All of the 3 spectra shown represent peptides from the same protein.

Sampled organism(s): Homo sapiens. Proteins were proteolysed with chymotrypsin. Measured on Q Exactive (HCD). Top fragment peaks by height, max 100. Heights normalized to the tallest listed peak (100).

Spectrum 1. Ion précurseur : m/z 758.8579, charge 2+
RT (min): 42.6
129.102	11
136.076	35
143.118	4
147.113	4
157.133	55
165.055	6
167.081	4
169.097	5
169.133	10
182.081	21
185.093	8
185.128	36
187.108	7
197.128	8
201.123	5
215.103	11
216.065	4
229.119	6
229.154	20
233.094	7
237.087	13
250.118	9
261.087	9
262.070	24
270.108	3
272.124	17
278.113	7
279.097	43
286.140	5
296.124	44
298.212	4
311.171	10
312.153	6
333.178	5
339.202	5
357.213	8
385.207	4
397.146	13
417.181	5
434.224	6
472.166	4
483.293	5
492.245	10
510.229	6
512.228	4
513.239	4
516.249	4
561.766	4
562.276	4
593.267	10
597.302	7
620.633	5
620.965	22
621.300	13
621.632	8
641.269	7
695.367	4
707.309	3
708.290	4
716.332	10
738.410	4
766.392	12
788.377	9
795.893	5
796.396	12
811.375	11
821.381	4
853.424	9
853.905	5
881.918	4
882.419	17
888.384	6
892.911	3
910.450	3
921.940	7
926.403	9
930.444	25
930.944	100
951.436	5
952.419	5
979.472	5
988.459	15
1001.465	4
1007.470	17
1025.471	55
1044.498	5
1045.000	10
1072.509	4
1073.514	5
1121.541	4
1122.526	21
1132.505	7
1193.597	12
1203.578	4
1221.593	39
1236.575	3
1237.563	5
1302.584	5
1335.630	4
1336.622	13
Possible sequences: {"VDGLMIHSGDPVNY": 0.99}
Annotation: 136.08 -> Y immonium, 182.08 -> y1, 187.11 -> a2, 215.10 -> b2, 270.11 -> GDP internal, 272.12 -> b3, 278.11 -> y2-18, 279.10 -> y2-17, 286.14 -> DGL internal, 296.12 -> y2, 311.17 -> PVN internal, 312.15 -> DPV internal, 357.21 -> a4, 385.21 -> b4, 397.15 -> HSGD internal, 417.18 -> DGLM internal, 492.25 -> y4, 513.24 -> b10^2+, 516.25 -> b5, 561.77 -> b11^2+, 766.39 -> b7, 853.42 -> b8, 888.38 -> y8, 910.45 -> b9, 1001.47 -> y9, 1007.47 -> b10-18, 1025.47 -> b10, 1122.53 -> b11, 1132.51 -> y10, 1193.60 -> a12, 1203.58 -> b12-18, 1221.59 -> b12, 1335.63 -> b13

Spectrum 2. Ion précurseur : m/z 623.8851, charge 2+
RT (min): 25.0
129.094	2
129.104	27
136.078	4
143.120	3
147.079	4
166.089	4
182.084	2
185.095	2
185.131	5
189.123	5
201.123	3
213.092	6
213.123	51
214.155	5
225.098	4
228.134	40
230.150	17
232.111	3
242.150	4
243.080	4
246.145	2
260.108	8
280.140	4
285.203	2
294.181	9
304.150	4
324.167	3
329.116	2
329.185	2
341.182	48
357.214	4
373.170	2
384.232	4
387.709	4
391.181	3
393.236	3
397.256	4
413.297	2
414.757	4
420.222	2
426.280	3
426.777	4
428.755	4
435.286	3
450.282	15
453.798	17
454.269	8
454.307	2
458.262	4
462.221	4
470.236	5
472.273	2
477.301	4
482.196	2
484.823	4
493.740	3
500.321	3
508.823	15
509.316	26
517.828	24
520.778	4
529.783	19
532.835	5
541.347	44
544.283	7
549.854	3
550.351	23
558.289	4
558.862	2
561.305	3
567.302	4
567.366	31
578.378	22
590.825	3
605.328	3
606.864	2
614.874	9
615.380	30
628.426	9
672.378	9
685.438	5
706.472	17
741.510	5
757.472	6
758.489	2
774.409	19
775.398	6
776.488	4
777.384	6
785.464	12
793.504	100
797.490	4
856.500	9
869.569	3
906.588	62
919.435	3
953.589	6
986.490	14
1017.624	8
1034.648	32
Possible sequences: {"[+42.0106]-AVQISKKRKF": 0.99}
Annotation: 166.09 -> y1, 185.13 -> a2, 201.12 -> IS internal, 213.12 -> b2, 214.16 -> QI-28 internal, 228.13 -> VQ internal, 242.15 -> QI internal, 285.20 -> KR internal, 294.18 -> y2, 329.19 -> QIS internal, 341.18 -> b3, 397.26 -> y6^2+, 413.30 -> KKR internal, 450.28 -> y3, 453.80 -> y7^2+, 454.27 -> b4, 477.30 -> b8^2+, 508.82 -> y8-18^2+, 509.32 -> y8-17^2+, 517.83 -> y8^2+, 532.84 -> b9-17^2+, 541.35 -> b9^2+, 567.37 -> y9^2+, 578.38 -> y4, 706.47 -> y5, 793.50 -> y6, 797.49 -> b7, 906.59 -> y7, 953.59 -> b8, 1017.62 -> y8-17, 1034.65 -> y8

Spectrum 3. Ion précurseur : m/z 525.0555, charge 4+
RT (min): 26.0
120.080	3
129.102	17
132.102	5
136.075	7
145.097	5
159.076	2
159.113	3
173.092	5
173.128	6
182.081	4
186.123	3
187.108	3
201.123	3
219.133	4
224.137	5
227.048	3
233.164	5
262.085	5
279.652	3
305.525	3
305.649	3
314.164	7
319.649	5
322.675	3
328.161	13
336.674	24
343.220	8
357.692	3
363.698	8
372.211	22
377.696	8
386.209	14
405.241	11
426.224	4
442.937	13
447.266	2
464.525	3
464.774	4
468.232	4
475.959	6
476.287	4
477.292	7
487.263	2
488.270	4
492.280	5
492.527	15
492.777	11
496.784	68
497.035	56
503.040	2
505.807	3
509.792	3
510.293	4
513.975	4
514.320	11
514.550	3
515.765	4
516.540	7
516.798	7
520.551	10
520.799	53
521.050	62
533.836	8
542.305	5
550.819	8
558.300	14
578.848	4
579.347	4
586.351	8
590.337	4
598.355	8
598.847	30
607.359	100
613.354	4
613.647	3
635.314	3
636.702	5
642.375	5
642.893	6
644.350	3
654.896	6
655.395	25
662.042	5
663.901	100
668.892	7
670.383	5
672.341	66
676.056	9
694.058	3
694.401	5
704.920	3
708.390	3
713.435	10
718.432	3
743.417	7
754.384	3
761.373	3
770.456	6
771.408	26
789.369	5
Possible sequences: {"ATRTQNVLGEKGRRIREL": 0.99}
Annotation: 132.10 -> y1, 145.10 -> a2, 173.09 -> b2, 186.12 -> KG internal, 279.65 -> b5^2+, 328.16 -> b6-17^2+, 336.67 -> b6^2+, 343.22 -> y8^3+, 377.70 -> b7-17^2+, 386.21 -> b7^2+, 405.24 -> y10^3+, 442.94 -> y11^3+, 475.96 -> y12^3+, 487.26 -> TRTQ internal, 513.98 -> y13^3+, 520.55 -> p-18^4+, 520.80 -> p-17^4+, 521.05 -> p-17^4+ isotope, 558.30 -> b5, 578.85 -> y9^2+, 579.35 -> y9^2+ isotope, 590.34 -> y15^3+, 598.36 -> y10-18^2+, 598.85 -> y10-17^2+, 607.36 -> y10^2+, 642.38 -> y16^3+, 644.35 -> a6, 654.90 -> y11-18^2+, 663.90 -> y11^2+, 672.34 -> b6, 676.06 -> y17^3+, 704.92 -> y12-17^2+, 713.44 -> y12^2+, 743.42 -> a7, 754.38 -> b7-17, 770.46 -> y13^2+, 771.41 -> b7

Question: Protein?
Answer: Small ribosomal subunit protein uS3 (RPS3, P23396).

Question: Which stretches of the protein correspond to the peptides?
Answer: AVQISKKRKF (2-11), ATRTQNVLGEKGRRIREL (52-69), VDGLMIHSGDPVNY (153-166).

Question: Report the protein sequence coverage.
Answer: 42 of its 243 residues (17%).